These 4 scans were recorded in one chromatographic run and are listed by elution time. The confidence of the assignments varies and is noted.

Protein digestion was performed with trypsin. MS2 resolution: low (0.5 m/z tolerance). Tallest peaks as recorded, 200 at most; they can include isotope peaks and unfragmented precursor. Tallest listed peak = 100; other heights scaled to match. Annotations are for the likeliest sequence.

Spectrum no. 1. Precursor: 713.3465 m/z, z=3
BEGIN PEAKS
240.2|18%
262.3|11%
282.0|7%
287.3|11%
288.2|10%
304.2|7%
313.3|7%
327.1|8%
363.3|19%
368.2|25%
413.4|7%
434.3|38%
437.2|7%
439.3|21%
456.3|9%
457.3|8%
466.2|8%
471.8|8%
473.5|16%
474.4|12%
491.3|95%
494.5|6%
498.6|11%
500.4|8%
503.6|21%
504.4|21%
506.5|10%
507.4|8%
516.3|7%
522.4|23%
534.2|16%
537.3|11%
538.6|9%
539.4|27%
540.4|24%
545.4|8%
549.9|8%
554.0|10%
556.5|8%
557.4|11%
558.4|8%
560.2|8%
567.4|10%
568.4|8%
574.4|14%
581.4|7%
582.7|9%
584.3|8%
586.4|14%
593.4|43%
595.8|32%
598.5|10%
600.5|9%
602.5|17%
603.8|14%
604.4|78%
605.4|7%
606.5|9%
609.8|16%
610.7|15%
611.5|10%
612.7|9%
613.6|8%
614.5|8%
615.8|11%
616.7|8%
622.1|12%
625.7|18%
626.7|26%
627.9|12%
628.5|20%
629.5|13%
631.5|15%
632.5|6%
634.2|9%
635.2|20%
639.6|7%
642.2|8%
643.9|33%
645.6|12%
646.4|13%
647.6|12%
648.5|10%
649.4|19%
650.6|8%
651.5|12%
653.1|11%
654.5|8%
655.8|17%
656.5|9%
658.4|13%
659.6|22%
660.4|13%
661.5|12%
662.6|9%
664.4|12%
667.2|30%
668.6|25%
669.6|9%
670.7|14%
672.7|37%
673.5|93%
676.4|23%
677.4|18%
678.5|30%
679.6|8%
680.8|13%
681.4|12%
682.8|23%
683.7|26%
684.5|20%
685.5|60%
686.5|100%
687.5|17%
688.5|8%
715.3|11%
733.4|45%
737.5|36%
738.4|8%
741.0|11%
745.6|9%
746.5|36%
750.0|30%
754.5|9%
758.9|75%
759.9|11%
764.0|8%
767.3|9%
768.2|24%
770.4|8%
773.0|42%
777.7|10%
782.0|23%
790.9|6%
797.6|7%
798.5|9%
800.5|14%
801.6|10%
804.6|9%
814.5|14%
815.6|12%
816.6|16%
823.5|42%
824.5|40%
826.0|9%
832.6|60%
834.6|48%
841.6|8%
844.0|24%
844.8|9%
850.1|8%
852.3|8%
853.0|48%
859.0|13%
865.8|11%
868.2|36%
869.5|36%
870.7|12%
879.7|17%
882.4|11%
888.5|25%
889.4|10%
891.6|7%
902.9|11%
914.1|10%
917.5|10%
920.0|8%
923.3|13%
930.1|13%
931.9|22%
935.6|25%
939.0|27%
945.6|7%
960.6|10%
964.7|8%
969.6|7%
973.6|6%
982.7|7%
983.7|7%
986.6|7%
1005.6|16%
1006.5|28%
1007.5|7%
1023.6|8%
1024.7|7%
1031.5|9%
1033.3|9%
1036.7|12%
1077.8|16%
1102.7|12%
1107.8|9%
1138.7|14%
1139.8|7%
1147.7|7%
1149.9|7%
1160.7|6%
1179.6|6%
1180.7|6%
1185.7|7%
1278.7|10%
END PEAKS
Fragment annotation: {"262.3": "y2", "363.3": "y3", "434.3": "y4", "491.3": "y5", "604.4": "y6", "733.4": "y7", "834.6": "y8", "935.6": "y9", "790.9": "y16++", "841.6": "y17++", "1031.5": "b10", "516.3": "b10++", "602.5": "b12++", "653.1": "b13++", "853.0": "b17++", "888.5": "b18++", "939.0": "b19++", "982.7": "b20++", "586.4": "y6-H2O", "917.5": "y9-H2O", "368.2": "b3-H2O", "593.4": "b12-H2O++", "643.9": "b13-H2O++", "758.9": "b15-H2O++", "605.4": "y6 13C"}
Proposed sequence: Q[+0.9840]QQATATETAATTTEIGATSR [0.50] or QQQ[+0.9840]ATATETAATTTEIGATSR [0.15] or QQ[+0.9840]QATATETAATTTEIGATSR [0.10]
Positional isomers that this scan does not fully resolve.

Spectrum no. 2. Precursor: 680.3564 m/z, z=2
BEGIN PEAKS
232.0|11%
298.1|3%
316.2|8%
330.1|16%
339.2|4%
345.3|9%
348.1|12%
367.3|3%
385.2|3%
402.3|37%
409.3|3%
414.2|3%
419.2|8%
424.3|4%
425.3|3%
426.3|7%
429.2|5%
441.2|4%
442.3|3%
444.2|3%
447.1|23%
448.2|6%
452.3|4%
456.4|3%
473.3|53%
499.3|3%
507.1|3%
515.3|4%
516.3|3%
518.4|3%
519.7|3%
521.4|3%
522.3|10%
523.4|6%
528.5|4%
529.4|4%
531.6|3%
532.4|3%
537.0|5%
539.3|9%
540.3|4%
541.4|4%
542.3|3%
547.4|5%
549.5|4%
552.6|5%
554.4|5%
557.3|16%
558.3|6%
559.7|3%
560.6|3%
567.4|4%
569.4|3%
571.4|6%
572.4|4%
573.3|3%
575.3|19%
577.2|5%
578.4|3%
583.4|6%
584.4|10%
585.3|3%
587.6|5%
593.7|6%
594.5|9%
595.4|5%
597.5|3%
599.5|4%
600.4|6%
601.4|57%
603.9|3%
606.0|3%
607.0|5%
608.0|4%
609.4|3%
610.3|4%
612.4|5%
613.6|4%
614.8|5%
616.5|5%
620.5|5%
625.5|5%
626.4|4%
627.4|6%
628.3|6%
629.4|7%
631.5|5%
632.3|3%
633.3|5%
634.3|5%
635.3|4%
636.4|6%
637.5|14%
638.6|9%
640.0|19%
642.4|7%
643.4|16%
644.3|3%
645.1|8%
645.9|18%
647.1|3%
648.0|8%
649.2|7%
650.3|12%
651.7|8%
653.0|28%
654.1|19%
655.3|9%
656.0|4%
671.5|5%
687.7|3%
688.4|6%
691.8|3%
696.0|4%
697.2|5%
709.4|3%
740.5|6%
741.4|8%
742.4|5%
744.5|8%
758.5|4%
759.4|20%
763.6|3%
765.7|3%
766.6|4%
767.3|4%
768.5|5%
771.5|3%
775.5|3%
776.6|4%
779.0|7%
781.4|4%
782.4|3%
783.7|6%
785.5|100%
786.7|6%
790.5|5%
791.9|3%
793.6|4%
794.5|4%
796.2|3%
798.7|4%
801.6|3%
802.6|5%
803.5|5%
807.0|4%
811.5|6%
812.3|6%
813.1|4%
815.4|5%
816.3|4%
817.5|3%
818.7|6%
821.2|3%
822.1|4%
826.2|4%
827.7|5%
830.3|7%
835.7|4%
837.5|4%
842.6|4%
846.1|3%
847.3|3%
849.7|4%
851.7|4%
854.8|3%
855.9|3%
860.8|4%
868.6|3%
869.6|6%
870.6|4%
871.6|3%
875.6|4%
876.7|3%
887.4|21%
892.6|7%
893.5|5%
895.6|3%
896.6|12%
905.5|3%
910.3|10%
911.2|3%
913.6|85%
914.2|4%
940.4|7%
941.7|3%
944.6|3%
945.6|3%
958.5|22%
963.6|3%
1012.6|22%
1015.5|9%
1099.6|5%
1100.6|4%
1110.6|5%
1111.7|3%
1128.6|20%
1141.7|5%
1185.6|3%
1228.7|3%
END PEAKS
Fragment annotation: {"232.0": "y2", "345.3": "y3", "402.3": "y4", "473.3": "y5", "601.4": "y6", "785.5": "y8", "913.6": "y9", "1012.6": "y10", "1141.7": "y11", "348.1": "b3", "447.1": "b4", "575.3": "b5", "688.4": "b6", "759.4": "b7", "887.4": "b8", "958.5": "b9", "1015.5": "b10", "1128.6": "b11", "1185.6": "b12", "584.4": "y6-NH3", "655.3": "y7-NH3", "896.6": "y9-NH3", "330.1": "b3-H2O", "429.2": "b4-H2O", "557.3": "b5-H2O", "741.4": "b7-H2O", "940.4": "b9-H2O", "1110.6": "b11-H2O", "419.2": "a4", "448.2": "b4 13C", "585.3": "y6-NH3 13C", "1111.7": "b11-H2O 13C"}
Proposed sequence: MSEVQIAQAGIGR [0.99]
Mods: none | Backbone bonds with an ion: 11 of 12 | Peptide ends: one end was not made by the enzyme | Order not shown by the fragments: M1-S2

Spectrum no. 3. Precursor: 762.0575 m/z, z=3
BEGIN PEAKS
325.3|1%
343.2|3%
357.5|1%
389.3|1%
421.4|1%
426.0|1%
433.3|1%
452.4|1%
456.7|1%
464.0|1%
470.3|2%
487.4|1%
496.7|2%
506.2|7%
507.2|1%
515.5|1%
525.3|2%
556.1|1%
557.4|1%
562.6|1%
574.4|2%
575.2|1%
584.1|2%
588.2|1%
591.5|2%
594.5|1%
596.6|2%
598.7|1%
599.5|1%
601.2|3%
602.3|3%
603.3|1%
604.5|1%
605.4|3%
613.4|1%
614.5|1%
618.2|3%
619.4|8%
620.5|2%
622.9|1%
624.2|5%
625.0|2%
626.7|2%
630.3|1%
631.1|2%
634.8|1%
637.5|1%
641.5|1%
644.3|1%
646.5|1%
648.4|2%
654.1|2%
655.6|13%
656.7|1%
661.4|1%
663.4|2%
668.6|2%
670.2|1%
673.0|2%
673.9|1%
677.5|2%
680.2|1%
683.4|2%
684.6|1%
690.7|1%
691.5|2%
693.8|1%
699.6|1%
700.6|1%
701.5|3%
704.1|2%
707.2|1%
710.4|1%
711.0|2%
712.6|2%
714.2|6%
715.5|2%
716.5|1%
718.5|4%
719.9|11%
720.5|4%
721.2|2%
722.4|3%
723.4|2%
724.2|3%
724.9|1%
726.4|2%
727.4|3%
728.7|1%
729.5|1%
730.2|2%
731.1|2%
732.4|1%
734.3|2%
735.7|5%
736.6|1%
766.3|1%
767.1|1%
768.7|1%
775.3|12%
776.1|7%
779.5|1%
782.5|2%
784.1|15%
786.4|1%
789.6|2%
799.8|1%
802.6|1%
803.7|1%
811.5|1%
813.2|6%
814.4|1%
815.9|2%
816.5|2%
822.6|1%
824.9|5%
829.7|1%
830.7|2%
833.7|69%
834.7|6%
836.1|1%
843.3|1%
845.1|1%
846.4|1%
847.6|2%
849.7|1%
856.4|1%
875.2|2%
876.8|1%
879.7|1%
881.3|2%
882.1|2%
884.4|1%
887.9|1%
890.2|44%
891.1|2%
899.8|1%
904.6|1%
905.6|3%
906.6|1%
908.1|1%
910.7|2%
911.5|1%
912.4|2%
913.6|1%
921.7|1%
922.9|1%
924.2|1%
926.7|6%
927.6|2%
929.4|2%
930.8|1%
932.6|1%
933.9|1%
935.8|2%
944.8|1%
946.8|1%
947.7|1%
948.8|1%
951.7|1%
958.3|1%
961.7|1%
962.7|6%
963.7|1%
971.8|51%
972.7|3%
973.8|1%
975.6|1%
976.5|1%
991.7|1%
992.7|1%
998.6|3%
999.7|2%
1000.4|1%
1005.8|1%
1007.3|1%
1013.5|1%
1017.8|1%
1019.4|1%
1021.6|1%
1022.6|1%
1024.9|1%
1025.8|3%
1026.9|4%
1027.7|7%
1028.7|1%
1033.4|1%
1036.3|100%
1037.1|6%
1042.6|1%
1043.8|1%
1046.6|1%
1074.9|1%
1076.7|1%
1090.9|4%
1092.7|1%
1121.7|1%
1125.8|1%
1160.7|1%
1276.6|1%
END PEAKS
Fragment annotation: none
Proposed sequence: unknown

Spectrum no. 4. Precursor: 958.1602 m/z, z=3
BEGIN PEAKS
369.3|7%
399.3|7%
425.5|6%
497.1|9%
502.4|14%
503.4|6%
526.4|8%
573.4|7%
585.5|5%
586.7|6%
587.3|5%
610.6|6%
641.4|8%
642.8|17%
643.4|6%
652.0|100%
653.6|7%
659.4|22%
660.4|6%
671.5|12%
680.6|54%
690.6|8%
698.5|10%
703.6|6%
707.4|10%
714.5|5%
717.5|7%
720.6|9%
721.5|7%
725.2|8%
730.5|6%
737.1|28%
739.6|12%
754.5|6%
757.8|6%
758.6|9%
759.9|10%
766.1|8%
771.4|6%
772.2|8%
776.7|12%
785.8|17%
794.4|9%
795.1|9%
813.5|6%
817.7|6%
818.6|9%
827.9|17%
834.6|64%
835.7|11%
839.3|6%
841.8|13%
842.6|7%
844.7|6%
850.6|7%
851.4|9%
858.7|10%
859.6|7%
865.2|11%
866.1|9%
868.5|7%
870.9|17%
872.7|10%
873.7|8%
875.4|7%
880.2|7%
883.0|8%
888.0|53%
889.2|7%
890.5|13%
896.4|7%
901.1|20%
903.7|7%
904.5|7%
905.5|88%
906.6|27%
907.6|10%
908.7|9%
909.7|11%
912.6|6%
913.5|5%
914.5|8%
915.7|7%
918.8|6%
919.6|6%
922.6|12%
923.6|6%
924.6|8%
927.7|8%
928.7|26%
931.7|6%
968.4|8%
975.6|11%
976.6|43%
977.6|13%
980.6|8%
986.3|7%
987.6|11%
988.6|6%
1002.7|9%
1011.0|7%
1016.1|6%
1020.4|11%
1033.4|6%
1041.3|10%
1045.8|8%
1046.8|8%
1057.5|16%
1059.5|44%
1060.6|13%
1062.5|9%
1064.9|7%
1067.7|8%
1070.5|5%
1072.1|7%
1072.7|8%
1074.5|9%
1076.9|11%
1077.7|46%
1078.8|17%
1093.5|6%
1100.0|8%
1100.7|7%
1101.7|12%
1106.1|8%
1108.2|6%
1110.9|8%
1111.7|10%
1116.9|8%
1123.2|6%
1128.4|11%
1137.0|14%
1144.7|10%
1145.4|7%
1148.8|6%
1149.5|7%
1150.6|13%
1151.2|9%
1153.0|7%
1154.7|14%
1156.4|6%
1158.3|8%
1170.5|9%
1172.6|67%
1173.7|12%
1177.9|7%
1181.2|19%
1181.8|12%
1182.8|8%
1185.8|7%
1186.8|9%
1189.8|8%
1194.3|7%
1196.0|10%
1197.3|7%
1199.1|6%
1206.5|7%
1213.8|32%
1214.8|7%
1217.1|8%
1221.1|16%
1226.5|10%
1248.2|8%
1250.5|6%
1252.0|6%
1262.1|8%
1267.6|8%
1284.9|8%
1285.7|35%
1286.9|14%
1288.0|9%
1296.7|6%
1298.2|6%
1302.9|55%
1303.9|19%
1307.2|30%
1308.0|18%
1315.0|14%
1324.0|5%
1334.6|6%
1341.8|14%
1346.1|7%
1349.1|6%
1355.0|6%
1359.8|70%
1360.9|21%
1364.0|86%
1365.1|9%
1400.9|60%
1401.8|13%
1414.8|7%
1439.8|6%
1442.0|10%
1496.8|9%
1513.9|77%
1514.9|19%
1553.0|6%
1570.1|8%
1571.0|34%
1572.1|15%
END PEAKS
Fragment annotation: none
Proposed sequence: unidentified